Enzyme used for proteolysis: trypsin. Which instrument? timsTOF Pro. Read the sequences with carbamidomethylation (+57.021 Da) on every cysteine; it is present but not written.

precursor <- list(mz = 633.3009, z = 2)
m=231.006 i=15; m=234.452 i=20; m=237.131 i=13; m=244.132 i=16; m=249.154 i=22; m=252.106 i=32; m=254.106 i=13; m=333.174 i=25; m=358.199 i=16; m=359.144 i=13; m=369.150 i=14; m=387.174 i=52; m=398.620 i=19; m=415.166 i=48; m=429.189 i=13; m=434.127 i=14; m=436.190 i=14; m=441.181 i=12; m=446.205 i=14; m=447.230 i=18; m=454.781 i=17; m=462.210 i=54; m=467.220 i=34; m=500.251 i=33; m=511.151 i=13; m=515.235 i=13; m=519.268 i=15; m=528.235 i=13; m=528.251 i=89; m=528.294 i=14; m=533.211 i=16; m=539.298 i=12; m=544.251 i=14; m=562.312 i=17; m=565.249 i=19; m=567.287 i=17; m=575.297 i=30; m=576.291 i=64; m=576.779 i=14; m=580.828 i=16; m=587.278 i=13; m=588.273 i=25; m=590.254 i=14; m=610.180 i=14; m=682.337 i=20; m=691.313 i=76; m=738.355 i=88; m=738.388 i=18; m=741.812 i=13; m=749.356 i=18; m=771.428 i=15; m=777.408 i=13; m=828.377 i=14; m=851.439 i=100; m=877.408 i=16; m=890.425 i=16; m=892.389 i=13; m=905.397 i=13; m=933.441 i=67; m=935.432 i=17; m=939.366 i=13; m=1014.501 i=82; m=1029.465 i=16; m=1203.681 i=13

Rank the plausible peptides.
{"GGHYIYLEADK": "99%"}

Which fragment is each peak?
b(3): 252.106
y(3): 333.174
a(4): 387.174
b(4): 415.166
y(4): 462.210
b(8)^2+: 467.220
b(5): 528.251
y(9)-H2O^2+: 567.287
y(5): 575.297
y(9)^2+: 576.291
b(6): 691.313
y(6): 738.355
y(7): 851.439
b(8): 933.441
y(8): 1014.501

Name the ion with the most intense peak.
The peak at m/z 851.439 is the ion y(7), which here means the last 7 residues (IYLEADK), charge 1+.

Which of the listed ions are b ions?
b3, b4, b5, b6 and b8.

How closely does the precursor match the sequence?
The theoretical value, m/z 633.3117, yields a relative error of -17.0 ppm.

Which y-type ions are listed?
y3, y4, y5, y6, y7, y8 and y9.